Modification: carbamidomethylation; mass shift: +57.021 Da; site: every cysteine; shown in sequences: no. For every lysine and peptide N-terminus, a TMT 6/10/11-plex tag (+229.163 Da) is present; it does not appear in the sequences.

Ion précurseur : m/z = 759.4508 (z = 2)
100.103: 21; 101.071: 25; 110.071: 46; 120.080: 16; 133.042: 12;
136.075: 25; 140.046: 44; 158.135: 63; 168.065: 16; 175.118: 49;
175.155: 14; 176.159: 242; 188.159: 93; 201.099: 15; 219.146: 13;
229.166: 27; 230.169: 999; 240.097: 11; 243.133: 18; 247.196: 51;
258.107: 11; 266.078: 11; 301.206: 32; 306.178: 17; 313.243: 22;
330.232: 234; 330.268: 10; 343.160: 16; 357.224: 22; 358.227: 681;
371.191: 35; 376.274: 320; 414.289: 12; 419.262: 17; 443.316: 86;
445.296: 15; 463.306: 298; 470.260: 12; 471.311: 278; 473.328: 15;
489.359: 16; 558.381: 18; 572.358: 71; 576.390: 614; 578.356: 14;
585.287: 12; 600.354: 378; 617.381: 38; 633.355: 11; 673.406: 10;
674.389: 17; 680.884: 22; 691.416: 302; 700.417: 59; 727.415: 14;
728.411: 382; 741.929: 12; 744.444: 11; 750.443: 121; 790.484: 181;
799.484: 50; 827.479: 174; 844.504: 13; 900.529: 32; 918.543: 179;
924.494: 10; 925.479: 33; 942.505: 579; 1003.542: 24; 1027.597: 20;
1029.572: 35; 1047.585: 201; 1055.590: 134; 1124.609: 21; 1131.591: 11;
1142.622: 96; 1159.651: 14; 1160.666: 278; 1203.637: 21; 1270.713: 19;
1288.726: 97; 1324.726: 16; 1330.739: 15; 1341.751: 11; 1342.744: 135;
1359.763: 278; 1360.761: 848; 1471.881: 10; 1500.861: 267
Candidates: {"QLEQVDLSK": "99%"}
Modifications: only the fixed ones; Theoretical neutral mass: 1516.8867 Da; Explained intensity: 71%; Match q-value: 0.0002; From protein: Hsp90 chaperone protein kinase-targeting subunit (NEMVEDRAFT_v1g208718, A7S970); Location: 67-75; Species: Nematostella vectensis; Observed mass: 1516.887 Da
Peak annotations: {"376.274": "y1+", "463.306": "y2+", "576.390": "y3+", "691.416": "y4+", "790.484": "y5+", "918.543": "y6+", "1047.585": "y7+", "1160.666": "y8+", "358.227": "b1+", "471.311": "b2+", "600.354": "b3+", "728.411": "b4+", "827.479": "b5+", "942.505": "b6+", "1055.590": "b7+", "1142.622": "b8+", "445.296": "y2-H2O+", "558.381": "y3-H2O+", "673.406": "y4-H2O+", "674.389": "y4-NH3+", "900.529": "y6-H2O+", "1029.572": "y7-H2O+", "924.494": "b6-H2O+", "925.479": "b6-NH3+", "1124.609": "b8-H2O+", "330.232": "a1+", "443.316": "a2+", "572.358": "a3+", "700.417": "a4+", "799.484": "a5+", "1027.597": "a7+", "750.443": "precursor-H2O++", "240.097": "int(EQ-H2O)", "243.133": "int(LE)", "258.107": "int(EQ)", "343.160": "int(QVD)", "371.191": "int(LEQ)", "470.260": "int(LEQV)", "101.071": "immonium Q", "230.169": "cleaved tag"}

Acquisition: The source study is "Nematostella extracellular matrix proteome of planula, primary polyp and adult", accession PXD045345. The sample analysed here came from Nematostella vectensis. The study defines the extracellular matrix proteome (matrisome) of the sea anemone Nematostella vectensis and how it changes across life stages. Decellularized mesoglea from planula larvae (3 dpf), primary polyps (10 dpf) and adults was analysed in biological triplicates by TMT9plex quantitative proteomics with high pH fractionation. Experimental condition: material: decellularized mesoglea (extracellular matrix). Protease used: trypsin. Acquired on Q Exactive.